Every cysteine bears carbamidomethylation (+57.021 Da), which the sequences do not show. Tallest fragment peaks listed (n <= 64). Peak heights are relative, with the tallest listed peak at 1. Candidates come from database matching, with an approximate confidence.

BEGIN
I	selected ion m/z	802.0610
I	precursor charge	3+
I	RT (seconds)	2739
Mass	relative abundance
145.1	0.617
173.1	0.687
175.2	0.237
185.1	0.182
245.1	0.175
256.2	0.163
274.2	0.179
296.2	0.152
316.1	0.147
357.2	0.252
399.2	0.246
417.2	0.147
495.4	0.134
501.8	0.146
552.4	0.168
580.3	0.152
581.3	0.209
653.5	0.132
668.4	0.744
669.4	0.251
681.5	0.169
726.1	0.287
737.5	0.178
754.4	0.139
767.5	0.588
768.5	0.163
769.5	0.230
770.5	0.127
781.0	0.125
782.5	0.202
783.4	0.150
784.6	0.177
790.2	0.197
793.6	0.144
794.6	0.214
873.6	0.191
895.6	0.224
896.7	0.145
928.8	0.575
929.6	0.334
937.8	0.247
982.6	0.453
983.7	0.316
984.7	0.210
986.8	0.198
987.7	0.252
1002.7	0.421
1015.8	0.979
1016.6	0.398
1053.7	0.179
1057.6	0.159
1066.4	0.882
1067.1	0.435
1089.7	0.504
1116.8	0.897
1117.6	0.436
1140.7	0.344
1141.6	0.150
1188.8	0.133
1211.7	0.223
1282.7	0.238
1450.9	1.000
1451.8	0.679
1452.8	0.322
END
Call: TATTGVQTGHPAAASASQVSCVFR (0.99)
Chemical formula: C100H162N32O35S; Theoretical neutral mass: 2403.1601 Da; Error: +0.4 ppm; Bond coverage: 17 of 23; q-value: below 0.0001; Protein match: Uncharacterized protein (TGME49_202220, S8F387); Residues: 962-985; Organism: Toxoplasma gondii; Observed mass: 2403.161 Da
Matched peaks: 145.1 -> a2+ | 173.1 -> b2+ | 175.2 -> y1+ | 256.2 -> b3-H2O+ | 274.2 -> b3+ | 357.2 -> b4-H2O+ | 581.3 -> y4+ | 668.4 -> y5+ | 669.4 -> y5+ isotope | 726.1 -> y14++ | 767.5 -> y6+ | 768.5 -> y6+ isotope | 794.6 -> y15++ | 873.6 -> y17++ | 895.6 -> y7+ | 896.7 -> y7+ isotope | 937.8 -> y18++ | 982.6 -> y8+ | 983.7 -> y8+ isotope | 1015.8 -> y20++ | 1053.7 -> y9+ | 1066.4 -> y21++ | 1116.8 -> y22++ | 1140.7 -> y10+ | 1141.6 -> y10+ isotope | 1211.7 -> y11+ | 1282.7 -> y12+ | 1450.9 -> y14+ | 1451.8 -> y14+ isotope

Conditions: Source species: Toxoplasma gondii. Proteolysis was carried out with trypsin. Run on Orbitrap Eclipse. Fragments were measured at unit resolution, so match them within 0.5 m/z.